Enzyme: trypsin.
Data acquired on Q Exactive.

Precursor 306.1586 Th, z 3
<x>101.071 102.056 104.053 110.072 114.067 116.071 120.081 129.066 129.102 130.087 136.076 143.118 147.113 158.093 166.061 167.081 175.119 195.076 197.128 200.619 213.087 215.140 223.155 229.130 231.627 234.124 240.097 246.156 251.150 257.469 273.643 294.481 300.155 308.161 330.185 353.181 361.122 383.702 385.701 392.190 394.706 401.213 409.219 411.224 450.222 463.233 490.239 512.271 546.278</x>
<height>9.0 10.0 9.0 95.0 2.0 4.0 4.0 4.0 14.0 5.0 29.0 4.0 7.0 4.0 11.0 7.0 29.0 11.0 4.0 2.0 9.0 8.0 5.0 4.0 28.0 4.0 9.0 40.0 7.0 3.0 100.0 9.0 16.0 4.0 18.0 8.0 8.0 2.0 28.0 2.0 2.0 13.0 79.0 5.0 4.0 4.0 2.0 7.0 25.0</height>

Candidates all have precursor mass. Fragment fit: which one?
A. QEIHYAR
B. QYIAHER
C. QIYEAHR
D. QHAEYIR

QEIHYAR, labeled A.

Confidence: 0.99
Matched peaks: 273.64 y4++, 110.07 H immonium, 409.22 y3, 246.16 y2, 136.08 Y immonium, 175.12 y1, 385.70 y6-H2O++, 546.28 y4, 330.19 y5++, 300.16 precursor-H2O+++, 102.06 E immonium, 101.07 a1, 240.10 b2-H2O, 353.18 b3-H2O, 251.15 int IH, 223.16 int IH-CO, 158.09 y1-NH3, 229.13 y2-NH3, 392.19 y3-NH3, 394.71 y6++, 490.24 b4-H2O